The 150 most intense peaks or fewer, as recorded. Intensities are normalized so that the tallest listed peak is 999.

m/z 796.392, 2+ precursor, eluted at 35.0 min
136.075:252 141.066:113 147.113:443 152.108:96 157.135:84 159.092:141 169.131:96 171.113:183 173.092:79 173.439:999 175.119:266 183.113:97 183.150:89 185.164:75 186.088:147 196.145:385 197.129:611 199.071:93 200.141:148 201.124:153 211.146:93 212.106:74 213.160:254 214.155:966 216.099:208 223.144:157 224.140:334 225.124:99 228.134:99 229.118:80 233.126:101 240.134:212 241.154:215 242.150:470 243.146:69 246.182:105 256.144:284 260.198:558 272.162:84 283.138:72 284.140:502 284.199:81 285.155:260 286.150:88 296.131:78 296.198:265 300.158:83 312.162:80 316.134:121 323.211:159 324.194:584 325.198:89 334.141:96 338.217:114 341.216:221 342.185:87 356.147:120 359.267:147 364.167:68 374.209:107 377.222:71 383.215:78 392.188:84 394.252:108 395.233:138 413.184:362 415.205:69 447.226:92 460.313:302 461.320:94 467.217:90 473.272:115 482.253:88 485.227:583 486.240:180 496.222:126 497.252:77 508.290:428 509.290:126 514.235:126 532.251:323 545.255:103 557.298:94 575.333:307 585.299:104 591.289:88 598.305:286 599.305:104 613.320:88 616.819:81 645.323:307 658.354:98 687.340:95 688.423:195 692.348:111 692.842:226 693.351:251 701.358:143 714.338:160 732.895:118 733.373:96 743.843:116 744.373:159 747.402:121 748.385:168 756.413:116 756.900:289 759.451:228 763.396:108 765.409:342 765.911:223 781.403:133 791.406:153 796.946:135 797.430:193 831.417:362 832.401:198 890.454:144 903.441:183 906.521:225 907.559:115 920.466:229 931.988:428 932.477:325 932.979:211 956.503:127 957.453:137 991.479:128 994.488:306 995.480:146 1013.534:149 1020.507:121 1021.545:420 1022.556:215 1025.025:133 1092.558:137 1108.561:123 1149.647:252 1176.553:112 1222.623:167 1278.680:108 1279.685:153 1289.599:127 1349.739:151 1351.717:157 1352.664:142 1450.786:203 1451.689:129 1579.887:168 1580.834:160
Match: [Delta:H(2)C(2)]-ITEDLYWIGANDR (90%)
Modifications: an acetaldehyde adduct on the N-terminus
Share of listed intensity explained: 13%
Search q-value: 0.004
Source protein: Metallo-beta-lactamase domain protein (HMPREF0397_1186, D5RDA1)
Precursor neutral mass: 1590.769 Da
Order not fixed by the main ion series: I1-T2, E3-D4, G9-D12
Assignments:
175.119: y1
532.251: y5
645.323: y6
831.417: y7
994.488: y8
241.154: b2
485.227: b4
598.305: b5
514.235: y5-H2O
223.144: b2-H2O
467.217: b4-H2O
213.160: a2
136.075: imm(Y)
159.092: imm(W)
599.305: b5 isotope

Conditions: In terms of species, the sample is from Fusobacterium nucleatum subsp. nucleatum ATCC 23726. The study maps the RNA landscape of Fusobacterium nucleatum and tests the regulatory sRNA FoxI by proteomics. Total protein or outer membrane fractions were analysed from bacteria carrying an empty vector, a FoxI overexpression plasmid, or a plasmid expressing the mutant FoxI-3C, with a gel region of interest analysed. The sample: strain: ATCC 23726. Proteolytic enzyme: trypsin. Fragmentation by HCD; spectra measured on Orbitrap Fusion.